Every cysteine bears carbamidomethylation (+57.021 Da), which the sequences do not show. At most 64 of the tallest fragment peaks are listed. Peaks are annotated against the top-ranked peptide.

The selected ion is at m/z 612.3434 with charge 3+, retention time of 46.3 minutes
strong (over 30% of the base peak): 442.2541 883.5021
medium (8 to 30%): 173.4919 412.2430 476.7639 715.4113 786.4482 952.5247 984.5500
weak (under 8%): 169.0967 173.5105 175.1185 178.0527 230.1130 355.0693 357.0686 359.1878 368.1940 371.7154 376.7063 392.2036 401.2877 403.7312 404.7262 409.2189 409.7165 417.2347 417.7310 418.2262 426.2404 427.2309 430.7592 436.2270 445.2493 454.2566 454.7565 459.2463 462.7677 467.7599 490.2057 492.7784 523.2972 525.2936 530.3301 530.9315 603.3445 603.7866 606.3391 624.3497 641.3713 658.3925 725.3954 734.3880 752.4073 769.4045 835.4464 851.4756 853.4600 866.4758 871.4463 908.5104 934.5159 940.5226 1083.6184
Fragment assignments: 175.1185 [y1] | 401.2877 [y3] | 530.3301 [y4] | 658.3925 [y5] | 715.4113 [y6] | 786.4482 [y7] | 883.5021 [y8] | 442.2541 [y8++] | 984.5500 [y9] | 492.7784 [y9++] | 1083.6184 [y10] | 606.3391 [y11++] | 523.2972 [b5] | 624.3497 [b6] | 752.4073 [b7] | 376.7063 [b7++] | 851.4756 [b8] | 426.2404 [b8++] | 952.5247 [b9] | 476.7639 [b9++] | 525.2936 [b10++] | 866.4758 [y8-NH3] | 392.2036 [b4-H2O] | 368.1940 [b7-NH3++] | 417.2347 [b8-H2O++] | 417.7310 [b8-NH3++] | 934.5159 [b9-H2O] | 467.7599 [b9-H2O++] | 169.0967 [internal PA] | 230.1130 [internal TQ]
Candidate: SGKHLTQVTPAGQEIIR, probability 0.99
Mods: none
Formula: C79H135N25O25
Calculated mass: 1834.0061 Da
Precursor error: +1.2 ppm
Explained intensity: 71%
Cleavages seen: 11 of 16
Order not fixed by the main ion series: S1-L5

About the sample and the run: Digestion of the proteins employed trypsin. Tandem mass spectra were obtained by HCD.